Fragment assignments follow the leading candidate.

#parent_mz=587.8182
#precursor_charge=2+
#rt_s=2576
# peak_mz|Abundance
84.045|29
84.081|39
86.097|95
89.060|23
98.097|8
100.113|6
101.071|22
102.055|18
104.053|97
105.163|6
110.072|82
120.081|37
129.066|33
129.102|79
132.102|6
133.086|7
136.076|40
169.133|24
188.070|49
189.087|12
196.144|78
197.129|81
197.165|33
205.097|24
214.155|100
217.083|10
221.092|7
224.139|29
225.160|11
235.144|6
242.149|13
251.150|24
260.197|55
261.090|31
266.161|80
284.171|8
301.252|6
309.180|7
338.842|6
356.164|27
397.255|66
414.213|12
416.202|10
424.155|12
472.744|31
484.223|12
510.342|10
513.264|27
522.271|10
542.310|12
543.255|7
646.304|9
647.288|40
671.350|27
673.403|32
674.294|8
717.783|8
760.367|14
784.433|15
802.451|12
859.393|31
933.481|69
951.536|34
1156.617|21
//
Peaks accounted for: 132.102 -> y1 +I | 260.197 -> y2 +K | 397.255 -> y3 +H | 510.342 -> y4 +I | 673.403 -> y5 +Y | 802.451 -> y6 +E | 933.481 -> y7 +M | 242.149 -> b2 +QI | 522.271 -> b8++ | 784.433 -> y6-H2O | 224.139 -> b2-H2O | 356.164 -> b3-NH3 | 484.223 -> b4-H2O | 647.288 -> b5-H2O | 760.367 -> b6-H2O | 513.264 -> b8-H2O++ | 101.071 -> a1 | 214.155 -> a2 | 251.150 -> internal IH | 261.090 -> internal ME | 266.161 -> internal HK | 414.213 -> internal YIH | 424.155 -> internal MEY | 542.310 -> internal YIHK | 543.255 -> internal EYIH | 84.045 -> immonium E-H2O | 84.081 -> immonium K-NH3 | 86.097 -> immonium L/I | 102.055 -> immonium E | 104.053 -> immonium M | 110.072 -> immonium H | 136.076 -> immonium Y
Sequence: QIMEYIHKI
Confidence: 0.99
Molecular formula: C54H87N13O14S
Error: +0.2 ppm
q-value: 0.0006
Protein: Rho guanine nucleotide exchange factor 12 (ARHGEF12, Q9NZN5)
Protein's organism: Homo sapiens
Precursor neutral mass: 1173.622 Da
Residues the ladder does not order: Q1-I2

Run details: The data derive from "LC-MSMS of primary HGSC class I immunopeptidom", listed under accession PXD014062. This sample is of Homo sapiens origin. Sample details: material: ovarian tumor tissue; clinical group: high-grade serous ovarian carcinoma; extract: MHC class I immunoprecipitated peptides (W6/32). No protease step here; the peptides were measured undigested. The mass spectrometer used for acquisition was Q Exactive HF.